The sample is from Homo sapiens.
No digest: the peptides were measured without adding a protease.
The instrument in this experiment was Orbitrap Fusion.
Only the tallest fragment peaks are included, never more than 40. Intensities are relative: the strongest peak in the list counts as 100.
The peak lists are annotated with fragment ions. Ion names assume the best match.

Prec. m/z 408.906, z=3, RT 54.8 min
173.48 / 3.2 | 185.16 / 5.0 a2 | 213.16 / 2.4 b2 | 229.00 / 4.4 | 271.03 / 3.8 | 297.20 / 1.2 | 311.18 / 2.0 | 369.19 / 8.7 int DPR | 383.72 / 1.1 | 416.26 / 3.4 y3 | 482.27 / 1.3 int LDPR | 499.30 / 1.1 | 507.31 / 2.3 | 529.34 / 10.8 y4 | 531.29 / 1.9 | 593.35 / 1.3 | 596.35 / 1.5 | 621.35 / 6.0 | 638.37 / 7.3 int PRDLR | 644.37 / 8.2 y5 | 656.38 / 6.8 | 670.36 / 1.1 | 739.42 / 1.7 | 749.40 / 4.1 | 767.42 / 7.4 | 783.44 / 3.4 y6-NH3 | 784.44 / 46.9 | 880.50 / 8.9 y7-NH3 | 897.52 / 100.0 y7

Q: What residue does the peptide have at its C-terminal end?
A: Leucine or isoleucine (L/I).

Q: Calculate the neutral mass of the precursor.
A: Neutral mass = 3 × (m/z − 1.00728) = 1223.696 Da.

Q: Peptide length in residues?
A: Residues: 10.

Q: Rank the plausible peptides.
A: VLDPRDLRQL (prob. 99%)

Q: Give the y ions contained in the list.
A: y3, y4, y5 and y7.